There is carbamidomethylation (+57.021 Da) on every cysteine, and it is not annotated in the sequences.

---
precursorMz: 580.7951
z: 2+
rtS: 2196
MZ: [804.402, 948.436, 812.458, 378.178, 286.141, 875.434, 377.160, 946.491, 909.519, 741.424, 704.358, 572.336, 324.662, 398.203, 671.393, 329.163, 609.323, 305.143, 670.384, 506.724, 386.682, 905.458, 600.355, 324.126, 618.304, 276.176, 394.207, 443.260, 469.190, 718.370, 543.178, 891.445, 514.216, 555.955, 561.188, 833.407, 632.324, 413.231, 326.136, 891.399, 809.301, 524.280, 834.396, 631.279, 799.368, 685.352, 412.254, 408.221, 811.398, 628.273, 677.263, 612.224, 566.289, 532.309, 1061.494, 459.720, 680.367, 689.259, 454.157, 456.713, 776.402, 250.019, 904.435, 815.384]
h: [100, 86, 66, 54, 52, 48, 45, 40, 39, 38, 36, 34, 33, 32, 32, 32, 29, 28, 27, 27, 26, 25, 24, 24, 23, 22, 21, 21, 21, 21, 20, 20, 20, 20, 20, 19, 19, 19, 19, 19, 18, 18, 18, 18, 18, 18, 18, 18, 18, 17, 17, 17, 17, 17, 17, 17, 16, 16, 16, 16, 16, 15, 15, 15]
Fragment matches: b3 = 286.141; y3 = 377.160; y5 = 618.304; y7 = 804.402; y8 = 875.434; y9 = 946.491; y10 = 1061.494
Possible sequences: {"VDAASVQLDDK": "confident, 99%"}
PTMs: none | Elemental formula: C48H81N13O20 | Calculated mass: 1159.5721 Da | Precursor mass error: +3.1 ppm | Explained intensity: 19% | Bond coverage: 6 of 10 | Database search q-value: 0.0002 | Species: Escherichia coli | Order not fixed by the main ion series: S5-V6, Q7-L8, D9-K11

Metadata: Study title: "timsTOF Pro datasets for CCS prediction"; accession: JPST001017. The sample is from Escherichia coli. Tryptic digest of Escherichia coli proteins was fractionated by strong cation exchange (SCX) StageTips and measured on a trapped ion mobility instrument. The data serve to test a model that predicts peptide collision cross section (CCS) values. Tryptic digest of E. coli proteins, SCX StageTip fractionation, LC-MS/MS on timsTOF Pro with trapped ion mobility. The peptides come from proteins digested with trypsin. Measured on timsTOF Pro.